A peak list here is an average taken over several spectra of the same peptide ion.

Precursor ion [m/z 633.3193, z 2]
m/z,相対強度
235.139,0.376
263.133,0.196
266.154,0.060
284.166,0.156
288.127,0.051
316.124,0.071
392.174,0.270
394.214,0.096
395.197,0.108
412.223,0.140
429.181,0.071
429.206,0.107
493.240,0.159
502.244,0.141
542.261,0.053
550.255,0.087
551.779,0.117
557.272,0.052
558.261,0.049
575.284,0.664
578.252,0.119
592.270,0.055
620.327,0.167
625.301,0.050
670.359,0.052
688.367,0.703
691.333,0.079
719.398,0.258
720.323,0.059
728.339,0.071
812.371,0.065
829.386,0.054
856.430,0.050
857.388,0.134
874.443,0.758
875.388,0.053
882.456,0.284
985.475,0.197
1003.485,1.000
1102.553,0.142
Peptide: YVEWLYQHK, probability 0.99
Molecular formula: C62H84N14O15
Calculated monoisotopic mass: 1264.6241 Da
Bond coverage: 7 of 8
Assignments:
| m/z | ion |
|---|---|
| 235.14 | a2 |
| 263.13 | b2 |
| 266.15 | y2-18 |
| 284.17 | y2 |
| 288.13 | internal-EW-28 |
| 316.12 | internal-EW |
| 392.17 | b3 |
| 394.21 | y3-18 |
| 395.20 | y3-17 |
| 412.22 | y3 |
| 429.18 | internal-YQH |
| 429.21 | internal-EWL |
| 493.24 | y7-18(2+) |
| 502.24 | y7(2+) |
| 542.26 | internal-LYQH |
| 550.26 | a4 |
| 551.78 | y8(2+) |
| 557.27 | y4-18 |
| 558.26 | y4-17 |
| 575.28 | y4 |
| 578.25 | b4 |
| 592.27 | internal-EWLY |
| 688.37 | y5 |
| 691.33 | b5 |
| 874.44 | y6 |
| 985.48 | y7-18 |
| 1003.49 | y7 |
| 1102.55 | y8 |

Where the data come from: Material from Zea mays was analysed. Note that fragmentation was by CID.